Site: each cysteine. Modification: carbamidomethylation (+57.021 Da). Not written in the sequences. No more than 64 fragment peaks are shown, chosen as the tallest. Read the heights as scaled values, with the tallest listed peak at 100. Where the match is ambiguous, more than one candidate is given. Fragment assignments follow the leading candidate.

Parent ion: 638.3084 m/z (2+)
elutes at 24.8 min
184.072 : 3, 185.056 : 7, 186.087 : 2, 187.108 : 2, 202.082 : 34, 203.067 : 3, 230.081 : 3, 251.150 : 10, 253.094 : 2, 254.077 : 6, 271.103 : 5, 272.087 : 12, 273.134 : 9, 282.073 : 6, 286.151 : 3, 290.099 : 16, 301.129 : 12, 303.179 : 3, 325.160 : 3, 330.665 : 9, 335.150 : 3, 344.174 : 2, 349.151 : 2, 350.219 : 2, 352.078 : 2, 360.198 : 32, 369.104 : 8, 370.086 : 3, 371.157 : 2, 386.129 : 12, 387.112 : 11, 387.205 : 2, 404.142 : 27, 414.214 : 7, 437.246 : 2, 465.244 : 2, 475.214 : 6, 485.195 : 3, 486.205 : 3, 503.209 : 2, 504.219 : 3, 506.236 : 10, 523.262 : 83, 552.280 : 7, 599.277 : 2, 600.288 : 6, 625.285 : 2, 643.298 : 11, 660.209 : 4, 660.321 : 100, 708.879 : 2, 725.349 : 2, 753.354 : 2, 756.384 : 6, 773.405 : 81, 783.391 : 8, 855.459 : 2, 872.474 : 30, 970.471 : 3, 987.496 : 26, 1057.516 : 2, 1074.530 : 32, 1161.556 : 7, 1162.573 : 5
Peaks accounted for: 184.072 b2-H2O; 185.056 b2-NH3; 186.087 GQ internal; 202.082 b2; 203.067 SD internal; 251.150 LH internal; 271.103 b3-H2O; 272.087 b3-NH3; 273.134 HY-CO internal; 286.151 y2-NH3; 290.099 SSD internal; 301.129 HY internal; 303.179 y2; 330.665 y5++; 349.151 YGQ internal; 350.219 VLH internal; 360.198 y3; 386.129 b4-H2O; 387.112 b4-NH3; 387.205 y6++; 404.142 b4; 414.214 LHY internal; 465.244 DVLH internal; 475.214 a5; 485.195 b5-H2O; 503.209 b5; 506.236 y4-NH3; 523.262 y4; 643.298 y5-NH3; 660.321 y5; 753.354 b7; 756.384 y6-NH3; 773.405 y6; 872.474 y7; 970.471 y8-NH3; 987.496 y8; 1074.530 y9; 1161.556 y10
ID: NSSDVLHYGQR 99%
Elemental formula: C53H82N18O19
Monoisotopic mass: 1274.6004 Da
Matched intensity: 87%
Backbone bonds with an ion: 9 of 10
Protein match: Uncharacterized protein (LMXM_36_3120, E9AT90)
Position in protein: 140-150
Measured neutral mass: 1274.602 Da
Stretches of unproven order: Q10-R11

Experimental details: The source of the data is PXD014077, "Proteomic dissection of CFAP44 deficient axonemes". The specimen is from Leishmania mexicana MHOM/GT/2001/U1103. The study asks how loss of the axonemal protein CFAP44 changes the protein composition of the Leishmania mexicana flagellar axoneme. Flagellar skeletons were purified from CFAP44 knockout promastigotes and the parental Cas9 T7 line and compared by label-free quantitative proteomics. Sample conditions: strain: MHOM/GT/2001/U1103 Cas9 T7; material: flagellar skeletons (axonemes) of promastigotes; genotype: parental (Cas9 T7); extract: detergent- and salt-insoluble flagellar skeleton fraction. Enzyme used for proteolysis: trypsin. Run on Q Exactive, fragmented with HCD.